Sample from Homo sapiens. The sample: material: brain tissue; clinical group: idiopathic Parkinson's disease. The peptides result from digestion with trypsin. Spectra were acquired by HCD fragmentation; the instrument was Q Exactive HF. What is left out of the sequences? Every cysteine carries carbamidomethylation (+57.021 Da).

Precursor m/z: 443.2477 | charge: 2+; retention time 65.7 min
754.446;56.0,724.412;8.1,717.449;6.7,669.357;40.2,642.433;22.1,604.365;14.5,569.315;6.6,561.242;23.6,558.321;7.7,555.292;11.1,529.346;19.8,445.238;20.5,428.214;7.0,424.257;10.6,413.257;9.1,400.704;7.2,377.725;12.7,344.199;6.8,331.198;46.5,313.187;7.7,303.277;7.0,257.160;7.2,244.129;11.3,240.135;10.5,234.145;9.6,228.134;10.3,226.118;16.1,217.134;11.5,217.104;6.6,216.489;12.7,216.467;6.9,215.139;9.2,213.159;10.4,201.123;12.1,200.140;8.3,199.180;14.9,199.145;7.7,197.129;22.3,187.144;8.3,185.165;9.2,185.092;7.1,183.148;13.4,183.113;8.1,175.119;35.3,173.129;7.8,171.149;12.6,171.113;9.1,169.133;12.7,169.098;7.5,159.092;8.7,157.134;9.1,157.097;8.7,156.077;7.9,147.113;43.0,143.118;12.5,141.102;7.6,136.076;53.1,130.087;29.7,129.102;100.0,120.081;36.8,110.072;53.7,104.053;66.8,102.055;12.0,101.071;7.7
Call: MLT[-18.0106]INPSK
P(correct): 85%
Not ruled out: none of these (prob. 15%)
Explained intensity: 39%; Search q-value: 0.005; Protein's organism: Homo sapiens; Order not fixed by the main ion series: L2-T3
What each peak is:
754.446;56.0 [y7],724.412;8.1 [?],717.449;6.7 [?],669.357;40.2 [?],642.433;22.1 [?],604.365;14.5 [?],569.315;6.6 [?],561.242;23.6 [?],558.321;7.7 [y5],555.292;11.1 [b5],529.346;19.8 [?],445.238;20.5 [y4],428.214;7.0 [y4-NH3],424.257;10.6 [int. LT[-18.0106]IN],413.257;9.1 [?],400.704;7.2 [?],377.725;12.7 [y7^2],344.199;6.8 [?],331.198;46.5 [y3],313.187;7.7 [y3-H2O],303.277;7.0 [?],257.160;7.2 [?],244.129;11.3 [?],240.135;10.5 [?],234.145;9.6 [y2],228.134;10.3 [?],226.118;16.1 [?],217.134;11.5 [a2],217.104;6.6 [?],216.489;12.7 [?],216.467;6.9 [?],215.139;9.2 [?],213.159;10.4 [?],201.123;12.1 [?],200.140;8.3 [?],199.180;14.9 [?],199.145;7.7 [?],197.129;22.3 [?],187.144;8.3 [?],185.165;9.2 [?],185.092;7.1 [?],183.148;13.4 [?],183.113;8.1 [?],175.119;35.3 [?],173.129;7.8 [?],171.149;12.6 [?],171.113;9.1 [?],169.133;12.7 [?],169.098;7.5 [?],159.092;8.7 [?],157.134;9.1 [?],157.097;8.7 [?],156.077;7.9 [?],147.113;43.0 [y1],143.118;12.5 [?],141.102;7.6 [?],136.076;53.1 [?],130.087;29.7 [y1-NH3],129.102;100.0 [y1-H2O],120.081;36.8 [?],110.072;53.7 [?],104.053;66.8 [immonium M],102.055;12.0 [?],101.071;7.7 [?]